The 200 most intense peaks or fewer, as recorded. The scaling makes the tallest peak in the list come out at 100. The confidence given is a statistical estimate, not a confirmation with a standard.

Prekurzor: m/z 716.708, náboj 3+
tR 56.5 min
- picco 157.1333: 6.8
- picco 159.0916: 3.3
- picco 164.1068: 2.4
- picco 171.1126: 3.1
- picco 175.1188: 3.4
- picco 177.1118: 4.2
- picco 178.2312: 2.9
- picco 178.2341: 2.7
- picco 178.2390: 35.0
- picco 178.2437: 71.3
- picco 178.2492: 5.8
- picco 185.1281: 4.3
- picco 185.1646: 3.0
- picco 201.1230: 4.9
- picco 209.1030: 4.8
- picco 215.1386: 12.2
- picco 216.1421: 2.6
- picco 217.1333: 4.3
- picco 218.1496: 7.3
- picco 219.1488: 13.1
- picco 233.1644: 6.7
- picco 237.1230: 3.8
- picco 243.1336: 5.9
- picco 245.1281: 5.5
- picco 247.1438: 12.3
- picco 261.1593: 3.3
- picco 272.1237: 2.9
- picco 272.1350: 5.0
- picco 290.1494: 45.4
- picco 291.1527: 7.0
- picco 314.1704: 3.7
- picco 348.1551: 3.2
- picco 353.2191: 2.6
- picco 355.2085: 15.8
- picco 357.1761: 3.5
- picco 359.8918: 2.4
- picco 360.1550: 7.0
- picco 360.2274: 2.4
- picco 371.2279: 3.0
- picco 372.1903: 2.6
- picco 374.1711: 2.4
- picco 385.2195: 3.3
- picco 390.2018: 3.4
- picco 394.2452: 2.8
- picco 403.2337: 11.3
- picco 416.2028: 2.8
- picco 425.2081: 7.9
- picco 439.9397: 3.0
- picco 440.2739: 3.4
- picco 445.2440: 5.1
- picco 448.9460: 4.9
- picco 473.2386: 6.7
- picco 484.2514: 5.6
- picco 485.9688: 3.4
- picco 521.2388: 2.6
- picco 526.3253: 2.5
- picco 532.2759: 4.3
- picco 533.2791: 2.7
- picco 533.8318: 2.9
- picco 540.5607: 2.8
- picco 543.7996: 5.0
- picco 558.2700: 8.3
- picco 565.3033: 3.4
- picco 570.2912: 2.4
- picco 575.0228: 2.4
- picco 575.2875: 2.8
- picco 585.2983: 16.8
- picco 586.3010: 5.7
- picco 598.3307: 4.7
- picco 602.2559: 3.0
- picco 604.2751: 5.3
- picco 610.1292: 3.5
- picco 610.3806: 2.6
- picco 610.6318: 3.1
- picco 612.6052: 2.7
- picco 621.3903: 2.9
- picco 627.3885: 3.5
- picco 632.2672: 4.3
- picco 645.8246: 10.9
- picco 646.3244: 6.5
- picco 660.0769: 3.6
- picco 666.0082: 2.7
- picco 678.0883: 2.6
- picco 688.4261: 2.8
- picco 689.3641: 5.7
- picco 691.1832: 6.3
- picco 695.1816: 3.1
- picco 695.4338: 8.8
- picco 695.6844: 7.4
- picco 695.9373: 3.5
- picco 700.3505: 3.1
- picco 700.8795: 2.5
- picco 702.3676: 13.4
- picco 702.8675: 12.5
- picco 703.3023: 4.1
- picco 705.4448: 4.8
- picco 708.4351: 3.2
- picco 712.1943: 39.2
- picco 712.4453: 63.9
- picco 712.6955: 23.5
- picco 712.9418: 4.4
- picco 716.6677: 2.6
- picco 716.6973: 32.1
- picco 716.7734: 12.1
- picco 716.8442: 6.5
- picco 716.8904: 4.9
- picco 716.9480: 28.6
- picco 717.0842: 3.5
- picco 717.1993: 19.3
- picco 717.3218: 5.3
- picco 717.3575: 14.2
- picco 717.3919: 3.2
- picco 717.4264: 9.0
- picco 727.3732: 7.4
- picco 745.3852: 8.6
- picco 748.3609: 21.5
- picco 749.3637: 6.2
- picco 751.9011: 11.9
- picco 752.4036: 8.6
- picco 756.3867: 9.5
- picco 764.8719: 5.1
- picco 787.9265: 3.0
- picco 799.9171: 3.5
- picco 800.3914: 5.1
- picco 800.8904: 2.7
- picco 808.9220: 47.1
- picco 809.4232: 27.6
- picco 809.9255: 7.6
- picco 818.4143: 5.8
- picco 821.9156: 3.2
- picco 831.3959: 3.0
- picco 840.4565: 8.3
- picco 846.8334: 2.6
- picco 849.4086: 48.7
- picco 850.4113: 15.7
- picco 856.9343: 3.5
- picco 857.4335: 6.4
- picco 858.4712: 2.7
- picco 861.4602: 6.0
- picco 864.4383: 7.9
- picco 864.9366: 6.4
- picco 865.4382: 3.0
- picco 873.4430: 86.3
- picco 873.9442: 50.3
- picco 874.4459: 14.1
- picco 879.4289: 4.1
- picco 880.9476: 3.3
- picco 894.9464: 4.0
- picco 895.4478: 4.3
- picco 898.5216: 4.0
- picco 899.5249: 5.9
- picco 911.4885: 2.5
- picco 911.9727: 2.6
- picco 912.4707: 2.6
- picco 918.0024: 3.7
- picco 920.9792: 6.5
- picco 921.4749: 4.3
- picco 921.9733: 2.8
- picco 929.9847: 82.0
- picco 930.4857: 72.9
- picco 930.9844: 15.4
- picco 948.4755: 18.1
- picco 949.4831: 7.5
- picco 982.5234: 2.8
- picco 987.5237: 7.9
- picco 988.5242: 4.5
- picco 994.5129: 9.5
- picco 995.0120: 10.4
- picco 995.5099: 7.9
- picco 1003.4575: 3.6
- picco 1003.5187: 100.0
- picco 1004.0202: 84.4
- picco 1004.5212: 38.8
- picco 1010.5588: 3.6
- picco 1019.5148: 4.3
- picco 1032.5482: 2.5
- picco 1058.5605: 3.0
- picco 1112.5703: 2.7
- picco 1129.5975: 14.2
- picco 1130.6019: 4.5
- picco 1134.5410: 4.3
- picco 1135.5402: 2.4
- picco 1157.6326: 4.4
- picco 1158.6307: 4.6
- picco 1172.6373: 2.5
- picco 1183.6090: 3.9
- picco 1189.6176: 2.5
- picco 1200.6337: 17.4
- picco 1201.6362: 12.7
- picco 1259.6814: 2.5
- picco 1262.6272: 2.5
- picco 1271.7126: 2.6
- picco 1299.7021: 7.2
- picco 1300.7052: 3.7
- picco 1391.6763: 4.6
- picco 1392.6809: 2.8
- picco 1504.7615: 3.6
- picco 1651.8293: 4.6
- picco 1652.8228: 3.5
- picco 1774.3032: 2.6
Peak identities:
y2	218.1496
y3	355.2085
y4	484.2514
y5	585.2983
y6	748.3609
y7	849.4086
y7++	425.2081
y8	948.4755
y9	1019.5148
y10	1134.5410
y11++	645.8246
y12++	702.3676
y13++	751.9011
y14++	808.9220
y15++	873.4430
y16++	929.9847
y17++	1003.5187
b2	290.1494
b3	403.2337
b4	532.2759
b6	745.3852
b7	858.4712
b9	1129.5975
b9++	565.3033
b10	1200.6337
b11	1299.7021
b12++	700.8795
y2-NH3	201.1230
y7-H2O	831.3959
y7-H2O++	416.2028
y14-H2O++	799.9171
y15-H2O++	864.4383
y16-H2O++	920.9792
y17-H2O++	994.5129
b3-H2O	385.2195
b6-H2O	727.3732
b7-H2O	840.4565
b9-NH3	1112.5703
b10-NH3	1183.6090
a6	717.3919
a10	1172.6373
a11	1271.7126
internal-AV	171.1126
internal-HA	209.1030
internal-LE-CO	215.1386
internal-FL-CO	233.1644
internal-LE	243.1336
internal-FL	261.1593
internal-RD	272.1350
internal-LEN	357.1761
internal-FLE-H2O	372.1903
internal-FLE	390.2018
internal-LE-CO iso1	216.1421
b2 iso1	291.1527
b4 iso1	533.2791
y5 iso1	586.3010
y11++ iso1	646.3244
y12++ iso1	702.8675
y6 iso1	749.3637
y13++ iso1	752.4036
y14++ iso1	809.4232
y14++ iso2	809.9255
y7 iso1	850.4113
y15-H2O++ iso1	864.9366
y15-H2O++ iso2	865.4382
y15++ iso1	873.9442
y15++ iso2	874.4459
y16-H2O++ iso1	921.4749
y16-H2O++ iso2	921.9733
y16++ iso1	930.4857
y16++ iso2	930.9844
y8 iso1	949.4831
y17-H2O++ iso1	995.0120
y17-H2O++ iso2	995.5099
y17++ iso1	1004.0202
y17++ iso2	1004.5212
b9 iso1	1130.6019
y10 iso1	1135.5402
b10 iso1	1201.6362
b11 iso1	1300.7052
Peptide: [+43.0058]-VFLENVIRDAVTYTEHAK (leaning, 75%); alternatively something unlisted (doubtful, 25%)
Neutral mass: 2147.102 Da

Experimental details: Organism of origin: Homo sapiens. Conditions of this sample: material: post mortem brain cortex. Enzyme: trypsin. Mass spectrometer: Orbitrap Fusion Lumos. Fragmentation method: HCD.